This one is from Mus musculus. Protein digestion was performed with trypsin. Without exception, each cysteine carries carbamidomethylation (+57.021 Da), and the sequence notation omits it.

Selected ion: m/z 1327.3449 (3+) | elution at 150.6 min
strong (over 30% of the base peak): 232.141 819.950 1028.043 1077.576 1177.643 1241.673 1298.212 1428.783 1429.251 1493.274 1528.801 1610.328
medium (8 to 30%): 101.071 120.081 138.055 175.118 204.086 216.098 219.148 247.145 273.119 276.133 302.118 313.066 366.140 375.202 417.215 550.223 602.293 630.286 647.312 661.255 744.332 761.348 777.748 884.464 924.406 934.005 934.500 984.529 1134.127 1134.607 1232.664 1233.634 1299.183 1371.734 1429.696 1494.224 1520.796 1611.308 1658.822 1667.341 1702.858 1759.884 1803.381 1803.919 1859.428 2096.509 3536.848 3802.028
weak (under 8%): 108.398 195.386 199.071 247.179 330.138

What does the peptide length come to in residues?
It has 37 residues.

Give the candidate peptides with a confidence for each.
VFQSNANYAENFIQSIVSTVEPALRQEATLVVGGDGR
Estimated confidence: 0.99

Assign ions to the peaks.
Q immonium = 101.07, F immonium = 120.08, y1 = 175.12, int QS = 216.10, a2 = 219.15, y2 = 232.14, b2 = 247.15, int SNA = 273.12, int FQ = 276.13, y3-NH3 = 330.14, b3 = 375.20, b6-NH3 = 630.29, b6 = 647.31, b7-NH3 = 744.33, b7 = 761.35, y16^2+ = 819.95, y17^2+ = 884.46, b8 = 924.41, y18^2+ = 934.01, y18^2+ isotope = 934.50, y19^2+ = 984.53, y20^2+ = 1028.04, y21^2+ = 1077.58, y22^2+ = 1134.13, y23^2+ = 1177.64, y24-H2O^2+ = 1232.66, y24^2+ = 1241.67, y25^2+ = 1298.21, y26^2+ = 1371.73, y27^2+ = 1428.78, y28^2+ = 1493.27, y29^2+ = 1528.80, y30^2+ = 1610.33, y31-NH3^2+ = 1658.82, y31^2+ = 1667.34, y32^2+ = 1702.86, y33^2+ = 1759.88, y34^2+ = 1803.38

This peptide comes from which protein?
Phosphoglucomutase-1 (Pgm1, Q9D0F9), residues 28 to 64.